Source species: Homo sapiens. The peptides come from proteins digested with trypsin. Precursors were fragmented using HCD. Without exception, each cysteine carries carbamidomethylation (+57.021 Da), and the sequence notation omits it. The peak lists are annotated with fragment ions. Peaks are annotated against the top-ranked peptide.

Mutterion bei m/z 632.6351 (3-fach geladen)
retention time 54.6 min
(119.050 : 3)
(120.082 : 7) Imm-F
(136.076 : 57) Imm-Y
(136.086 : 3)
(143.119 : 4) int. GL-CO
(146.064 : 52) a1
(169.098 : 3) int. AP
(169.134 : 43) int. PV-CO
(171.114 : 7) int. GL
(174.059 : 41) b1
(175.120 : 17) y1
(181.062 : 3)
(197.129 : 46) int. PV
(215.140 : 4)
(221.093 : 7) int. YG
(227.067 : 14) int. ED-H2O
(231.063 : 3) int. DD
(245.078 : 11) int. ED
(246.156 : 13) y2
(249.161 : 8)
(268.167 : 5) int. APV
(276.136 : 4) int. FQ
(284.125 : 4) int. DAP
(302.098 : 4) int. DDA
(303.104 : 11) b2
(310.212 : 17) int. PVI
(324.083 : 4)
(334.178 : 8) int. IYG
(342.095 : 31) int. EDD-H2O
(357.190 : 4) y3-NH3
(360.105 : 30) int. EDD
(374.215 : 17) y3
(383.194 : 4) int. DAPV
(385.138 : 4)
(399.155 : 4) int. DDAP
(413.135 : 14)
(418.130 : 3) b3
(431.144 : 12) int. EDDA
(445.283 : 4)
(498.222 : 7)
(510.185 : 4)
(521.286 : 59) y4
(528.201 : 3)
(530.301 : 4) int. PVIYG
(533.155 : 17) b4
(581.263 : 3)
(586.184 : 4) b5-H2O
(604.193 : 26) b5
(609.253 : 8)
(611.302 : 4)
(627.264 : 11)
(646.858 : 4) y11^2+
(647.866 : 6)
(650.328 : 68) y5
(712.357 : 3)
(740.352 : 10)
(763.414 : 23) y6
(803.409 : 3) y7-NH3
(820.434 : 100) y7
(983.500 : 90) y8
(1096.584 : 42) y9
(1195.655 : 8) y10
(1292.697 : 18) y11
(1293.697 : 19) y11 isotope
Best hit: (ac)-MEDDAPVIYGLEFQAR (0.99)
Calculated monoisotopic mass: 1894.8771 Da
Error: +3.3 ppm
Share of listed intensity explained: 90%
Backbone bonds with an ion: 15 of 15
From protein: EARP and GARP complex-interacting protein 1 (EIPR1, Q53HC9)
Protein positions: 1-16
Observed mass: 1894.883 Da